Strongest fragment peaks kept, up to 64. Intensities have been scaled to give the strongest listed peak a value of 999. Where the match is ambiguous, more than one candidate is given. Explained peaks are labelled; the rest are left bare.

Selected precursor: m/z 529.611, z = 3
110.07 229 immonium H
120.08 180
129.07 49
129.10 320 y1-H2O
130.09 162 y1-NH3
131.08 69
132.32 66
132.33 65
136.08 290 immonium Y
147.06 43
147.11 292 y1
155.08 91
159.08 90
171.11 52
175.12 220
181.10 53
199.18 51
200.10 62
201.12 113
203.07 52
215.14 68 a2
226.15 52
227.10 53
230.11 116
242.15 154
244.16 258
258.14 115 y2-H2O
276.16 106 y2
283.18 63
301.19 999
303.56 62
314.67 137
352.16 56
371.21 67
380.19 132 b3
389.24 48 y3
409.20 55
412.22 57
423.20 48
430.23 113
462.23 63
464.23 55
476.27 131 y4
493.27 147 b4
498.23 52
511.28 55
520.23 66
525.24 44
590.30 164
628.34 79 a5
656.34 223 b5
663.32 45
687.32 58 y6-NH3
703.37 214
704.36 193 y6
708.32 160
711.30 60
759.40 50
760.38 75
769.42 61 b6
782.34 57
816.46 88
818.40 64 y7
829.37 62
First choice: LEHLYLNNNSIEK, secure
Modifications: none
Molecular formula: C70H111N19O23
Theoretical neutral mass: 1585.8100 Da
Intensity explained: 36%
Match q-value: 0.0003
Organism: Bos taurus

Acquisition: Source species: Bos taurus. Sample details: strain: German Holstein; material: kidney cortex and medulla; medium: total mixed ration, 15% crude protein. Digested with trypsin. Recorded on Q Exactive HF.